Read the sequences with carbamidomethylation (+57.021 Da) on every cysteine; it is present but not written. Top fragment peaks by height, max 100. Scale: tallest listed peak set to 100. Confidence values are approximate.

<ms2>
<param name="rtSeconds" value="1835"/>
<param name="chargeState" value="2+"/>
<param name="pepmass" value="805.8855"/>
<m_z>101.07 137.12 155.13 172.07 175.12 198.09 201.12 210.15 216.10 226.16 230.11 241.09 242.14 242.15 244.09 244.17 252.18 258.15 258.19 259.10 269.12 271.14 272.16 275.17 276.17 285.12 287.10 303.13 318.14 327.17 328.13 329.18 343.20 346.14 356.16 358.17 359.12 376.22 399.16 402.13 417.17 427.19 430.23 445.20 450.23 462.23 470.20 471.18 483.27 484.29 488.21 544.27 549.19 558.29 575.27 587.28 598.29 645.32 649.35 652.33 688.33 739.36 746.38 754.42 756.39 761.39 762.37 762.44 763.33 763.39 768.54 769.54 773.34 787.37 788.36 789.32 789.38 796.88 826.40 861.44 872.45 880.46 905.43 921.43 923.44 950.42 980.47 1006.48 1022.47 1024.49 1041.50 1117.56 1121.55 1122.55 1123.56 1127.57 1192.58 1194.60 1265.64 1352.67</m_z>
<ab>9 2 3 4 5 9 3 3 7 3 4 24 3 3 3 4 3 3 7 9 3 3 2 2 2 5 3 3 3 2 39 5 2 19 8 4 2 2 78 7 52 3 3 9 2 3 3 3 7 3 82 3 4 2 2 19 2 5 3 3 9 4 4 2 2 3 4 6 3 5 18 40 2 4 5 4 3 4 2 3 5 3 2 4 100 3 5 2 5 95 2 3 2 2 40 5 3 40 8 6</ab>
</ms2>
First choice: [Carbamyl]-SQSAAVTPSSTTSSTR (high, 99%)
PTMs: carbamylation on the N-terminus | Formula: C62H107N21O29 | Theoretical neutral mass: 1609.7544 Da | Matched intensity: 72% | Cleavages seen: 12 of 15 | From protein: Proteasomal ubiquitin receptor ADRM1 (ADRM1, Q16186) | Protein positions: 211-226 | Protein's organism: Homo sapiens | Precursor neutral mass: 1609.756 Da | Stretches of unproven order: S1-Q2
Ions assigned: 175.12: y1; 276.17: y2; 450.23: y4; 652.33: y6; 739.36: y7; 826.40: y8; 923.44: y9; 462.23: y9++; 1024.49: y10; 1123.56: y11; 1194.60: y12; 1265.64: y13; 1352.67: y14; 259.10: b2; 346.14: b3; 417.17: b4; 488.21: b5; 587.28: b6; 688.33: b7; 905.43: y9-H2O; 1006.48: y10-H2O; 241.09: b2-H2O; 328.13: b3-H2O; 399.16: b4-H2O; 470.20: b5-H2O; 471.18: b5-NH3; 318.14: a3; 796.88: precursor-H2O++; 198.09: int. QS-H2O; 201.12: int. VT; 216.10: int. QS; 230.11: int. SAA; 242.15: int. AAV; 272.16: int. AVT; 329.18: int. SAAV; 343.20: int. AAVT; 358.17: int. QSAA; 101.07: Q immonium

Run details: Taxon: Homo sapiens. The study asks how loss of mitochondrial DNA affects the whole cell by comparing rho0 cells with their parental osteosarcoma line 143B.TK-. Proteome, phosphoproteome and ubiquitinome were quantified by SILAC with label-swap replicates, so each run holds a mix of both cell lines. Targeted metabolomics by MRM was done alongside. Recorded for this sample: material: cells; strain: 143B.TK- and its rho0 derivative (mixed); method: SILAC labelling, Q Exactive; silac mix: rho0 cells versus parental 143B.TK- cells. The peptides result from digestion with trypsin. Peptide fragmentation: HCD.